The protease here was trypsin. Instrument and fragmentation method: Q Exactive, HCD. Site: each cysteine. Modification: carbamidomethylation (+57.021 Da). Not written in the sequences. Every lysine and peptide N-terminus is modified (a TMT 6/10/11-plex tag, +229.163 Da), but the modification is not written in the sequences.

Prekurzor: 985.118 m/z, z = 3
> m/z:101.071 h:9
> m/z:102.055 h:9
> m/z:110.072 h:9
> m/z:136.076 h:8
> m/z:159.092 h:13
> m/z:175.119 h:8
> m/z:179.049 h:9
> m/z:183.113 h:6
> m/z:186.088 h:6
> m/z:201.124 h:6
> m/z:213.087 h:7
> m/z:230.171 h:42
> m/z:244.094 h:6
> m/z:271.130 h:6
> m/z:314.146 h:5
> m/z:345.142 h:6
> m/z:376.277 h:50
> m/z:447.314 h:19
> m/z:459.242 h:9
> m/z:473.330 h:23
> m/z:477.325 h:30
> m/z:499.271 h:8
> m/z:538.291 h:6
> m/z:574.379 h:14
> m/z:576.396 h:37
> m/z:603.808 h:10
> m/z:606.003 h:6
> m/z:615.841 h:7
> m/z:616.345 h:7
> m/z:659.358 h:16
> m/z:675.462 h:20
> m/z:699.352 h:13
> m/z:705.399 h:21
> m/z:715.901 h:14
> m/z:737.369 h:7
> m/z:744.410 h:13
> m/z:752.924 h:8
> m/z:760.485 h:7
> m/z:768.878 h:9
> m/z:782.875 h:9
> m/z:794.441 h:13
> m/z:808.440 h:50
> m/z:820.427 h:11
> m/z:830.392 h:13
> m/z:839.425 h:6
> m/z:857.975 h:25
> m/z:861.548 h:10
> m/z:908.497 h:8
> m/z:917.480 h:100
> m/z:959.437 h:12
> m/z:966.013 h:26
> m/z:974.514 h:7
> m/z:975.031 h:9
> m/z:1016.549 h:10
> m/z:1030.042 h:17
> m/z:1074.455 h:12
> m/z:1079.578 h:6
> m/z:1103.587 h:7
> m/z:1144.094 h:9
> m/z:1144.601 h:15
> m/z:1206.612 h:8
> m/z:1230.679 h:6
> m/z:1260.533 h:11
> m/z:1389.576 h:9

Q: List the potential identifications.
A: GPDEAMEDGEEGSDDEAEWVVTK
Reliability: high

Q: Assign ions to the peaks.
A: immonium E (102.06); immonium W (159.09); cleaved tag (230.17); y1 (376.28); y2 (477.33); b3 (499.27); y3 (576.40); y4 (675.46); b5 (699.35); b6 (830.39); y5 (861.55); b7 (959.44); b8 (1074.46); b10 (1260.53); b11 (1389.58)